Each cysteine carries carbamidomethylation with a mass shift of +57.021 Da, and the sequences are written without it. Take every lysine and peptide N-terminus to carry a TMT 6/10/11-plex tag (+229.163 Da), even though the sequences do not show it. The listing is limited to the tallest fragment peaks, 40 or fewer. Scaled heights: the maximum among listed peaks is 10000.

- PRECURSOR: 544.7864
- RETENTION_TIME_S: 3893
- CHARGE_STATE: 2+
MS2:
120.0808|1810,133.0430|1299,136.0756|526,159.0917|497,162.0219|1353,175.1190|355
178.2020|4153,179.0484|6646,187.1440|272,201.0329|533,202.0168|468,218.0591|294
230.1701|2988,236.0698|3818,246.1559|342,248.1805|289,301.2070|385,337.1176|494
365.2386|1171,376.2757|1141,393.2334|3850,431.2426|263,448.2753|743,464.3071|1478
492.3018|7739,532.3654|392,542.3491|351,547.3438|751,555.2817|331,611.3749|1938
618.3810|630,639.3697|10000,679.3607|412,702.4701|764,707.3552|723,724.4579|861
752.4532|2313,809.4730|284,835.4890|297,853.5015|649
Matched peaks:
179.05,y1 +C
236.07,y2 +G
337.12,y3 +T
393.23,b1 +Y
492.30,b2 +V
639.37,b3 +F
752.45,b4 +I
853.50,b5 +T
218.06,y2-H2O
835.49,b5-H2O
365.24,a1
464.31,a2
611.37,a3
724.46,a4
120.08,imm F
133.04,imm C(cam)
136.08,imm Y
230.17,intact tag
Sequences that fit:
* YVFITGC - 99%
Modified residues: only the fixed ones | Mass error: +0.7 ppm | Matched intensity: 76% | Backbone bonds with an ion: 6 of 6 | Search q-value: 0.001 | Precursor neutral mass: 1087.558 Da | Termini: one end was not made by the enzyme

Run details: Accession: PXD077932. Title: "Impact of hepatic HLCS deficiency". Sample: Mus musculus. Conditions of this sample: run type: fraction series; material: liver; genotype: Hlcs floxed; time: 24 h fasted; tmt mix: eGFP-injected control and iCre-injected Hlcs liver knockout; fraction: 10. Proteins were digested with trypsin. Fragmentation was carried out by HCD, with Orbitrap Fusion Lumos as the instrument.